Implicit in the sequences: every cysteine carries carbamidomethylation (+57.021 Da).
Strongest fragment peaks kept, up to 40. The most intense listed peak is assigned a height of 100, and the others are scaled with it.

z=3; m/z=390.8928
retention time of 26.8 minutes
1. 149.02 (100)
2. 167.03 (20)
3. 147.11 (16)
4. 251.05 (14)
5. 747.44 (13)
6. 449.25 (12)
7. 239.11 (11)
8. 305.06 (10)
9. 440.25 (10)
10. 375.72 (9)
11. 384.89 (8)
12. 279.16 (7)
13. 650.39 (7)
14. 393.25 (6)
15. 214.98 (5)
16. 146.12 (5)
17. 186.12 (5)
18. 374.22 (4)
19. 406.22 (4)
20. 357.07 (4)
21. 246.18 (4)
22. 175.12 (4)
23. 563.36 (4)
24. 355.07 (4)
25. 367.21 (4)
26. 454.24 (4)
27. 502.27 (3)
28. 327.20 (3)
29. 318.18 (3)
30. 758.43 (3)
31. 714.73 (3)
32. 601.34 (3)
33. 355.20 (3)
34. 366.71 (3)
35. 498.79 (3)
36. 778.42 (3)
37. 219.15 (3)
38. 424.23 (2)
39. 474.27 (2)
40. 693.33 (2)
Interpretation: HTGKPSGIFVK (confident)
Modified residues: none
Formula: C54H87N15O14
Theoretical neutral mass: 1169.6557 Da
Mass error: +0.7 ppm
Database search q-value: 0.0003
From protein: Exostosin-like 2 (Extl2, Q9ES89)
Observed mass: 1169.657 Da
Order not shown by the fragments: H1-T2, G3-K4, G7-I8
Fragment ions:
  147.11 y1
  239.11 b2
  246.18 y2
  318.18 internal-GIF
  355.20 internal-PSGI
  374.22 y7^2
  384.89 parent-H2O^3
  393.25 y3
  406.22 b4-H2O
  424.23 b4
  454.24 b9-H2O^2
  502.27 internal-PSGIF
  563.36 y5
  601.34 internal-PSGIFV
  650.39 y6
  747.44 y7
  778.42 b8

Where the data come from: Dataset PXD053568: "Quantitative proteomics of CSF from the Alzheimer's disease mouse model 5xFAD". This sample is of Mus musculus origin. Sample details: material: cerebrospinal fluid. For digestion, trypsin was used. MS/MS on Q Exactive HF, fragmentation by HCD.